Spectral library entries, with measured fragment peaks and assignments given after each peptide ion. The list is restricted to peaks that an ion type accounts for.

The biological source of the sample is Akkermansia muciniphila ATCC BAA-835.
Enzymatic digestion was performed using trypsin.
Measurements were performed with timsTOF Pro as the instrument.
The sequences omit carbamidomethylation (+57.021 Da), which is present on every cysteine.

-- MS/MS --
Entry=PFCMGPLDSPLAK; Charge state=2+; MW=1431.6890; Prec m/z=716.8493
1. m=245.133 h=22 (b2)
2. m=405.160 h=88 (b3)
3. m=428.290 h=20 (y4)
4. m=506.256 h=16 (y10-NH3(2+))
5. m=515.318 h=18 (y5)
6. m=536.197 h=48 (b4)
7. m=593.220 h=46 (b5)
8. m=630.334 h=45 (y6)
9. m=668.321 h=24 (y12(2+))
10. m=803.356 h=16 (b7)
11. m=840.488 h=34 (y8)
12. m=897.501 h=143 (y9)
13. m=1028.535 h=26 (y10)
14. m=1029.545 h=27 (y10 M+1)
15. m=1188.577 h=80 (y11)
16. m=1432.692 h=999 (prec)
How sure: near certain, 99%

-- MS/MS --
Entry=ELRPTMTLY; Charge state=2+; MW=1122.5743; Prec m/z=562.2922
1. m=399.232 h=124 (b3)
2. m=415.215 h=80 (b7(2+))
3. m=579.325 h=297 (b5-H2O)
4. m=597.332 h=238 (b5)
5. m=700.378 h=74 (a6)
6. m=710.362 h=173 (b6-H2O)
7. m=725.351 h=77 (y6)
8. m=728.368 h=512 (b6)
9. m=801.425 h=170 (a7)
10. m=811.405 h=613 (b7-H2O)
11. m=829.416 h=999 (b7)
12. m=881.453 h=80 (y7)
13. m=914.513 h=233 (a8)
14. m=942.502 h=699 (b8)
How sure: near certain, 99%